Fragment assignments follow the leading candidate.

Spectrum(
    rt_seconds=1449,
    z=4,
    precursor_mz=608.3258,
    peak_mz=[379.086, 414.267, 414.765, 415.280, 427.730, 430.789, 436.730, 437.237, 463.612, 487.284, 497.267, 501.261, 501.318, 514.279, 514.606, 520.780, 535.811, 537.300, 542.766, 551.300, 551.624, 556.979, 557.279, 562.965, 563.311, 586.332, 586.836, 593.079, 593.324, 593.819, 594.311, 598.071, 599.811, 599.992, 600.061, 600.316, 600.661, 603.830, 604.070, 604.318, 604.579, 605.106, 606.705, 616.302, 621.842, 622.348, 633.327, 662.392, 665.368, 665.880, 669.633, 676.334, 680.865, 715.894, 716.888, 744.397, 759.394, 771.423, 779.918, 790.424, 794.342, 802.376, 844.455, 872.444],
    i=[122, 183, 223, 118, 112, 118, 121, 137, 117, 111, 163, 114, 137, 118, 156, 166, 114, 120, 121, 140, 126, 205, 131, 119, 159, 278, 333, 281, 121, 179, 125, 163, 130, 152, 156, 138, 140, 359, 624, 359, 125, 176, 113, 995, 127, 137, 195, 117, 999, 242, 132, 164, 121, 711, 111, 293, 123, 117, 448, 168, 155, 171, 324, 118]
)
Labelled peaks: [(414.267, "y7++"), (427.730, "b6-H2O++"), (436.730, "b6++"), (501.261, "WWK internal"), (501.318, "y4"), (535.811, "y9++"), (542.766, "b8-NH3++"), (562.965, "y15+++"), (586.332, "y10++"), (586.836, "y10++ isotope"), (603.830, "precursor-H2O++++"), (604.070, "precursor-NH3++++"), (604.318, "precursor-NH3++++ isotope"), (616.302, "b4"), (621.842, "y11++"), (622.348, "y11++ isotope"), (665.368, "y12++"), (715.894, "y13++"), (744.397, "b5"), (779.918, "y14++"), (802.376, "b13++"), (844.455, "a6"), (872.444, "b6")]
Candidate: SRWWKQQTSATQDAVRNLVR (prob. 99%)
Elemental formula: C105H168N36O31 | Monoisotopic mass: 2429.2676 Da | Precursor mass error: +2.7 ppm | Intensity explained: 55% | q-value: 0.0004 | From protein: Lysosomal alpha-mannosidase (Man2b1, O09159) | Taxon: Mus musculus | Measured neutral mass: 2429.274 Da

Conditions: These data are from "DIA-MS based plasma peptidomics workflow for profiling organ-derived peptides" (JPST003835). This sample is of Mus musculus origin. Endogenous peptide extraction from mouse plasma (6 µL equivalent) and organs (400 µg equivalent); timsTOF HT LC-MS with DDA and DIA acquisition; some liver DDA runs compare precursor charge ranges 1-5 and 2-5. Sample details: material: liver; extract: endogenous peptide extract. Measurement was carried out with no protease digestion. MS/MS acquired on timsTOF HT.